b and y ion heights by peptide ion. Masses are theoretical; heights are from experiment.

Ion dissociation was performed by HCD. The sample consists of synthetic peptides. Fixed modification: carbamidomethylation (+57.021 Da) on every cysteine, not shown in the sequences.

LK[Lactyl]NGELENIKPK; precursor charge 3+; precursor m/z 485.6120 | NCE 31
147.11 961 y1
244.17 625 y2
300.20 51 y5^2+
307.66 40 b5^2+
314.21 353 b2
364.72 57 y6^2+
372.26 265 y3
428.25 139 b3
485.34 142 y4
485.75 999 b8^2+
514.29 88 y9^2+
542.29 7 b9^2+
571.31 134 y10^2+
599.39 356 y5
614.31 333 b5
654.86 30 b11^2+
671.37 114 y11^2+
727.40 88 b6
728.43 390 y6
841.51 68 y7
856.44 32 b7
970.48 36 b8
970.56 28 y8
1027.58 40 y9
1083.57 8 b9
1141.62 10 y10

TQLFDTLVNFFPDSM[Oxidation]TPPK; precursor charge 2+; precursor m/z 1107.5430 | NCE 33
147.11 78 y1
230.11 933 b2
244.17 217 y2
341.22 999 y3
343.20 374 b3
442.27 178 y4
490.27 46 b4
589.30 47 y5
605.29 81 b5
676.33 141 y6
706.34 62 b6
819.42 57 b7
888.41 423 y8
1035.48 220 y9
1182.55 119 y10
1296.59 162 y11
1395.66 116 y12

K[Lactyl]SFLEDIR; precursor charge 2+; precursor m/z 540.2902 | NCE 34
175.12 207 y1
288.16 188 b2
288.20 999 y2
323.18 7 y5^2+
403.23 112 y3
435.22 206 b3
532.27 183 y4
548.31 8 b4
645.36 326 y5
677.35 11 b5
792.43 768 y6
879.46 785 y7

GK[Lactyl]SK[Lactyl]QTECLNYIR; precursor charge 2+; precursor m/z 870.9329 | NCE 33
175.12 999 y1
258.14 773 b2
288.20 261 y2
345.18 392 b3
451.27 360 y3
565.31 516 y4
645.80 254 b10^2+
673.35 105 b5
678.39 238 y5

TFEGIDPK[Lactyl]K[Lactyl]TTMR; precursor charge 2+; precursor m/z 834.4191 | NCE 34
175.12 94 y1
249.12 197 b2
306.16 24 y2
378.17 41 b3
407.21 30 y3
435.19 60 b4
454.75 8 y6^2+
503.27 161 y7^2+
508.25 97 y4
560.79 8 y8^2+
708.37 97 y5
908.49 44 y6
1005.54 999 y7
1120.57 314 y8
1233.65 43 y9
1290.67 173 y10
1419.71 115 y11

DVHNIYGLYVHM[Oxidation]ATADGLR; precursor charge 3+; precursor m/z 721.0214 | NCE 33
175.12 569 y1
288.20 157 y2
345.22 999 y3
352.16 782 b3
466.20 698 b4
494.24 355 y9^2+
531.29 140 y5
579.29 393 b5
632.34 279 y6
681.85 112 y12^2+
703.37 737 y7
710.36 130 y13^2+
742.35 137 b6
791.89 349 y14^2+
799.37 195 b7
848.43 161 y15^2+
850.41 474 y8
851.41 350 b15^2+
905.45 142 y16^2+
912.46 291 b8
987.47 393 y9
1023.51 214 y18^2+
1075.52 311 b9
1086.54 114 y10
1174.59 124 b10

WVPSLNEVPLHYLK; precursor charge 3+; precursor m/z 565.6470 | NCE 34
147.11 128 y1
260.20 85 y2
286.15 152 b2
385.73 82 y6^2+
423.26 116 y3
560.32 193 y4
673.40 51 y5
697.37 47 b6
705.39 218 y12^2+
770.46 999 y6
869.52 108 y7
998.57 125 y8
1112.61 196 y9
1225.69 69 y10
1312.73 78 y11

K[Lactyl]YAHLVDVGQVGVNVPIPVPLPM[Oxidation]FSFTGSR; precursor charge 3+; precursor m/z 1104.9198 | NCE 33
175.12 301 y1
499.77 263 b8^2+
523.24 999 y9^2+
592.31 885 b10^2+
628.31 401 y11^2+
641.84 318 b11^2+
670.35 426 b12^2+
685.37 452 b5
784.44 728 b6
801.39 244 y7
826.44 744 b15^2+
899.46 789 b7
998.53 887 b8
1045.48 556 y9
1183.61 928 b10
1255.61 985 y11
1282.68 535 b11
1451.74 964 y13
1552.81 324 b14
1661.87 989 y15

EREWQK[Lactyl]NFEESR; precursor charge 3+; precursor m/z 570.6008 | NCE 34
175.12 999 y1
262.15 656 y2
286.15 186 b2
301.14 460 b4^2+
391.19 524 y3
415.19 82 b3
465.23 138 b6^2+
520.24 694 y4
522.25 85 b7^2+
601.27 388 b4
667.30 922 y5
729.33 813 b5
781.35 762 y6
929.45 124 b6
981.46 309 y7
1043.49 197 b7

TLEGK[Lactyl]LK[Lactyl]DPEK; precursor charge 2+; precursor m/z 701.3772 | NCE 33
147.11 999 y1
215.14 737 b2
276.16 303 y2
344.18 84 b3
373.21 915 y3
488.24 397 y4
688.35 530 y5
801.44 529 y6
1001.55 310 y7
1029.55 75 b8
1058.57 673 y8
1187.62 773 y9
1255.64 80 b10

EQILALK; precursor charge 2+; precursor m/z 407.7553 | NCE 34
147.11 999 y1
258.11 58 b2
260.20 614 y2
331.23 720 y3
444.32 512 y4
557.40 378 y5

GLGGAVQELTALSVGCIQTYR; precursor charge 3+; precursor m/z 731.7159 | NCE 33
171.11 148 b2
175.12 604 y1
228.13 101 b3
285.16 61 b4
338.18 86 y2
356.19 74 b5
439.23 158 y3
449.22 59 y7^2+
567.29 261 y4
583.32 35 b7
680.37 236 y5
712.36 46 b8
825.45 72 b9
840.40 259 y6
897.42 999 y7
926.49 58 b10
996.49 183 y8
997.53 106 b11
1083.53 359 y9
1196.61 97 y10
1368.69 48 y12